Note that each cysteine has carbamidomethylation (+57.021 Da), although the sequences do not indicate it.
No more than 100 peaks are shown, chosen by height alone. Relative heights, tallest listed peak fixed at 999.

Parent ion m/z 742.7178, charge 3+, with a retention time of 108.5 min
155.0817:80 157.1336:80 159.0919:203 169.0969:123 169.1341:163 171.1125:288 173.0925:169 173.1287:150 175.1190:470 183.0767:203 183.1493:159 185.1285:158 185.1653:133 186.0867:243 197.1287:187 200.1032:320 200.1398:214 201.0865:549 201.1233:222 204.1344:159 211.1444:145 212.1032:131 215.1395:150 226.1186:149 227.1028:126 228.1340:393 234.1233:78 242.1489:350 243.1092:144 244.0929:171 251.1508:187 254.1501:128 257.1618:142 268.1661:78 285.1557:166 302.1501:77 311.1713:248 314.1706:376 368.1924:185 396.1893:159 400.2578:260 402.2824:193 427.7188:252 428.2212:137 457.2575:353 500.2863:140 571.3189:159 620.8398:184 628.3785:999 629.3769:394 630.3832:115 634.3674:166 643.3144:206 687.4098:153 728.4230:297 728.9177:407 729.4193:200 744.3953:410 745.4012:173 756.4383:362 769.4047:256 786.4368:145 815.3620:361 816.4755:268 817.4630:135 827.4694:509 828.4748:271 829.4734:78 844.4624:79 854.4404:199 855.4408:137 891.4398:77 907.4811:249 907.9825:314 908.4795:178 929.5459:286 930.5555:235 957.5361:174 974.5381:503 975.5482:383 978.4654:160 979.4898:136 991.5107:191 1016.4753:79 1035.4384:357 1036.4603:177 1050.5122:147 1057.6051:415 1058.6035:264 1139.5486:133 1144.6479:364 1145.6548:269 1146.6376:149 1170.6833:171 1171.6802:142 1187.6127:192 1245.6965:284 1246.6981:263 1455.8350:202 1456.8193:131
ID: GGLGQGADDPLTGLFAQPEVRK
ID confidence: 99%
Precursor error: -5.6 ppm | Explained intensity: 35% | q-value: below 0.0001 | Species: Ruegeria pomeroyi
Ion assignments: 402.2824 y3, 628.3785 y5, 756.4383 y6, 827.4694 y7, 974.5381 y8, 1144.6479 y10, 1245.6965 y11, 1455.8350 y13, 728.4230 y13^2, 907.4811 y17^2, 228.1340 b3, 285.1557 b4, 257.1618 y4-H2O^2, 991.5107 y19-NH3^2, 396.1893 b5-NH3, 200.1398 a3, 243.1092 int(GQG), 244.0929 int(GAD), 629.3769 y5 13C, 630.3832 y5 13C2, 828.4748 y7 13C, 829.4734 y7 13C2, 907.9825 y17^2 13C, 908.4795 y17^2 13C2, 975.5482 y8 13C, 1145.6548 y10 13C, 1246.6981 y11 13C

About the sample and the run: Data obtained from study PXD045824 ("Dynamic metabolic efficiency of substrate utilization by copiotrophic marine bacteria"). The study covers Alteromonas macleodii and Ruegeria pomeroyi DSS-3. Recorded for this sample: strain: DSS-3; material: cells; medium: acetate. Digestion enzyme: trypsin. Mass spectrometer used: Orbitrap Fusion.